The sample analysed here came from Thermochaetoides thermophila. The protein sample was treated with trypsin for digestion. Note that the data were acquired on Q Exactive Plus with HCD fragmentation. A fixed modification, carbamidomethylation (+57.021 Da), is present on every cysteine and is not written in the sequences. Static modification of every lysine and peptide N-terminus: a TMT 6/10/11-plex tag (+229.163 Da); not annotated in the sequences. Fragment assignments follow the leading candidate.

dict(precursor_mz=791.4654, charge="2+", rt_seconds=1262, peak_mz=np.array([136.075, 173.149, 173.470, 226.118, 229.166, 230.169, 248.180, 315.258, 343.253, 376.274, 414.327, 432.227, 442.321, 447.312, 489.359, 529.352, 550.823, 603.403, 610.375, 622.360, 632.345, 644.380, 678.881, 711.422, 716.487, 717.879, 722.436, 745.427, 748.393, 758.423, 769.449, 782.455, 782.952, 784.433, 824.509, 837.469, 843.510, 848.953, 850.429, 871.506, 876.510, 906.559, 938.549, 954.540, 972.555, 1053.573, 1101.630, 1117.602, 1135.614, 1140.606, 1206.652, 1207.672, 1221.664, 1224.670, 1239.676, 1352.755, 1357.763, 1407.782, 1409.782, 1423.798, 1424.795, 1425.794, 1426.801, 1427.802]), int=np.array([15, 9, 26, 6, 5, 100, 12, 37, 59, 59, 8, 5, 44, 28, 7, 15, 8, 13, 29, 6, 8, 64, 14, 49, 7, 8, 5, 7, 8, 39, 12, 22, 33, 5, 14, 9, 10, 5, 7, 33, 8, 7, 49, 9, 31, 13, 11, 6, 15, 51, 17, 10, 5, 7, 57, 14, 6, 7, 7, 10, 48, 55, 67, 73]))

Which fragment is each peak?
y1: 376.274
y2: 447.312
y3: 610.375
y4: 711.422
y5: 824.509
y6: 938.549
y7: 1053.573
y8: 1140.606
y9: 1239.676
b1: 343.253
b2: 442.321
b3: 529.352
b4: 644.380
b5: 758.423
b6: 871.506
b7: 972.555
b8: 1135.614
b9: 1206.652
y9-H2O: 1221.664
b7-H2O: 954.540
b8-H2O: 1117.602
a1: 315.258
a2: 414.327
a6: 843.510
p-H2O(2+): 782.455
p-NH3(2+): 782.952
imm. Y: 136.075
whole tag: 230.169

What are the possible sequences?
IVSDNITYAK (99%)

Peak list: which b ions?
b1, b2, b3, b4, b5, b6, b7, b8 and b9.